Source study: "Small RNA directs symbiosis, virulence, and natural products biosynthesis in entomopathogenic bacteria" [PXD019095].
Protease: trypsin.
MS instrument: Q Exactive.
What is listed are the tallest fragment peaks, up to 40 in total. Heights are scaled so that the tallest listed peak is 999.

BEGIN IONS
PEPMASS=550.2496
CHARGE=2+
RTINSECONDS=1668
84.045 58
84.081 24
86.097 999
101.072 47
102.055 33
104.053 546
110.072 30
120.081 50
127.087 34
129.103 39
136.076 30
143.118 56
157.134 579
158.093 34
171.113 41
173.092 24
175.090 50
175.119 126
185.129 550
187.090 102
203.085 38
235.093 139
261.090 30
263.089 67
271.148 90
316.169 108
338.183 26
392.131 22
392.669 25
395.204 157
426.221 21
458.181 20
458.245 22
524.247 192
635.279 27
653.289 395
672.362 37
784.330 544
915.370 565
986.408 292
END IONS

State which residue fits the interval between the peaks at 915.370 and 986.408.
Delta = 71.038; match: alanine (A) (residue mass 71.037).

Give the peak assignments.
mz,ion
175.119,y1 +R
338.183,y2 +Y
395.204,y3 +G
524.247,y4 +E
653.289,y5 +E
784.330,y6 +M
392.669,y6++
915.370,y7 +M
986.408,y8 +A
185.129,b2 +LA
316.169,b3 +M
158.093,y1-NH3
635.279,y5-H2O
157.134,a2
175.090,internal AM-CO
203.085,internal AM
235.093,internal MM-CO
261.090,internal ME
263.089,internal MM
392.131,internal MME
84.045,immonium E-H2O
86.097,immonium L/I
102.055,immonium E
104.053,immonium M
136.076,immonium Y

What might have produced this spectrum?
LAMMEEGYR
Match probability: 0.99